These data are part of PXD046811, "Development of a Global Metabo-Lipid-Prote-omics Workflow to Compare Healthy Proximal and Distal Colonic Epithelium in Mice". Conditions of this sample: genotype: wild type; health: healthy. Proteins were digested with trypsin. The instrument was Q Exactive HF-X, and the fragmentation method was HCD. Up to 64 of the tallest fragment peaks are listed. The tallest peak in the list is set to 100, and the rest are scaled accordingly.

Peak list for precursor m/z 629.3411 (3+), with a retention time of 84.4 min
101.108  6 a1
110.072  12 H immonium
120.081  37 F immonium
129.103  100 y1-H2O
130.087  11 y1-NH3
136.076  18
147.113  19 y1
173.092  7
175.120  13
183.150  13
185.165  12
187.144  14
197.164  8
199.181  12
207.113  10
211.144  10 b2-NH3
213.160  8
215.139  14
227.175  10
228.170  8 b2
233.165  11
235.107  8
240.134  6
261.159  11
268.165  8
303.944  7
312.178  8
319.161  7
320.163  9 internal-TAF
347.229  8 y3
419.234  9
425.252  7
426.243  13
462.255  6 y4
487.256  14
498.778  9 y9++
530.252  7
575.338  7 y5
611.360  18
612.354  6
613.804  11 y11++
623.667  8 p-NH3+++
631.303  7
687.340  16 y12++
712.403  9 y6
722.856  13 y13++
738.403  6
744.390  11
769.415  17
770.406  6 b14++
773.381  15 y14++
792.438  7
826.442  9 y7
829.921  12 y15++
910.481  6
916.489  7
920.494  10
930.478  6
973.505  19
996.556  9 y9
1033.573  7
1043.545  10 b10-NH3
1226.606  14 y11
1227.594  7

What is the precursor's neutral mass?
First m/z − 1.00728, then × 3: 1885.001 Da.

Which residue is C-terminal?
K, that is, lysine.

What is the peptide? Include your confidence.
KVITAFN[+0.9840]DGLNHLDSLK
Confidence: fairly high, 95%

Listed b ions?
b2 and b14.

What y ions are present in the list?
y1, y3, y4, y5, y6, y7, y9, y11, y12, y13, y14 and y15.

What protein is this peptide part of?
Hemoglobin subunit beta-1 (Hbb-b1, P02088), residues 67 to 83; number of other genes with the same peptide: 2.